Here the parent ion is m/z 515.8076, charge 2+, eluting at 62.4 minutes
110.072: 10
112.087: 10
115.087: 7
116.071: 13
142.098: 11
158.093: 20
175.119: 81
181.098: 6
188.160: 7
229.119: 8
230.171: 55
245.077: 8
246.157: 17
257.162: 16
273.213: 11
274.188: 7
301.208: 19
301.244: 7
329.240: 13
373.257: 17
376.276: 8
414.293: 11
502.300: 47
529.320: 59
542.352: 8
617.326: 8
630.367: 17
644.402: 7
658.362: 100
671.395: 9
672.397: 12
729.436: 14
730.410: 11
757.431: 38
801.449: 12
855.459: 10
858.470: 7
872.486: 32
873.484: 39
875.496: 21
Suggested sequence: [TMT6plex]-AIDEVVR
ID confidence: high
Close rivals: none
Formula: C42[13C]4H80N11[15N]O14 | Calculated mass: 1029.6021 Da | Precursor mass error: -1.5 ppm | Backbone bonds with an ion: 6 of 6 | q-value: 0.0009 | Protein: Aspartate aminotransferase, cytoplasmic (AAT2, P23542) | Protein positions: 404-410 | Protein's organism: Saccharomyces cerevisiae | Precursor neutral mass: 1029.601 Da | Residues the ladder does not order: none
Fragment annotation: y1 +R at 175.119, y2 +V at 274.188, y3 +V at 373.257, y4 +E at 502.300, y5 +D at 617.326, y6 +I at 730.410, b1 +[TMT6plex]-A at 301.208, b2 +I at 414.293, b3 +D at 529.320, b4 +E at 658.362, b5 +V at 757.431, y1-NH3 at 158.093, y2-NH3 at 257.162, a1 at 273.213, a4 at 630.367, a5 at 729.436, ID internal at 229.119, DE internal at 245.077, Imm-R-NH3 at 112.087, intact tag at 230.171

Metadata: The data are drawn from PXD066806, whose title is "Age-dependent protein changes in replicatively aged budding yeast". Sample origin: Saccharomyces cerevisiae. The study asks which nuclear proteins change in abundance in the earliest stages of replicative aging in budding yeast. Nuclei from young daughter cells (about 0-2 generations) and moderately aged mother cells (about 6-7 generations) from mini-chemostat aging devices were compared by TMT proteomics, with 5 biological replicates per group multiplexed together. Experimental condition: strain: BY4743 (diploid); material: isolated nuclei. The digest was prepared with trypsin. MS used: Q Exactive.